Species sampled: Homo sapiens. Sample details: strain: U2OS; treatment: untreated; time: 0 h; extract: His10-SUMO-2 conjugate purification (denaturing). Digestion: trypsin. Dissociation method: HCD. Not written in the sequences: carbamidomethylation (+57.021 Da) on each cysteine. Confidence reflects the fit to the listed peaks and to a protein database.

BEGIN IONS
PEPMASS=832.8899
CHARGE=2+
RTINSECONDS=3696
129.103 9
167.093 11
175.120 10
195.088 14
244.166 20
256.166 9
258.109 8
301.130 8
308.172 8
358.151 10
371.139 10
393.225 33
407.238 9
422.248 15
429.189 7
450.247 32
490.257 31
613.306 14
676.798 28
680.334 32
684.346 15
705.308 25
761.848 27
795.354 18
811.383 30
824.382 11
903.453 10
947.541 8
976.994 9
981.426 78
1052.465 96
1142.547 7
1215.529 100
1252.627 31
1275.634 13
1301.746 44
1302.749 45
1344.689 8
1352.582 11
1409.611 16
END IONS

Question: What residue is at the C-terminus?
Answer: R, that is, arginine.

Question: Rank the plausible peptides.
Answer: (+43.01)-VIGHYAGEDATDAFR (very high, 99%)

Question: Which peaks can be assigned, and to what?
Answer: 175.120 is y1, 393.225 is y3, 680.334 is y6, 981.426 is y9, 1052.465 is y10, 1215.529 is y11, 1352.582 is y12, 676.798 is y12++, 1409.611 is y13, 705.308 is y13++, 761.848 is y14++, 256.166 is b2, 450.247 is b4, 613.306 is b5, 684.346 is b6, 422.248 is a4, 824.382 is parent-NH3++, 167.093 is int(GH-CO), 195.088 is int(GH), 258.109 is int(AGE), 301.130 is int(HY), 308.172 is int(IGH), 358.151 is int(GHY), 429.189 is int(GHYA)

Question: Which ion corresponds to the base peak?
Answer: Ion y11 is the peak at m/z 1215.529: the last 11 residues (YAGEDATDAFR), charge 1+.

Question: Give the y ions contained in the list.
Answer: y1, y3, y6, y9, y10, y11, y12, y13 and y14.

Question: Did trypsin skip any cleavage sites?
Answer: There are none.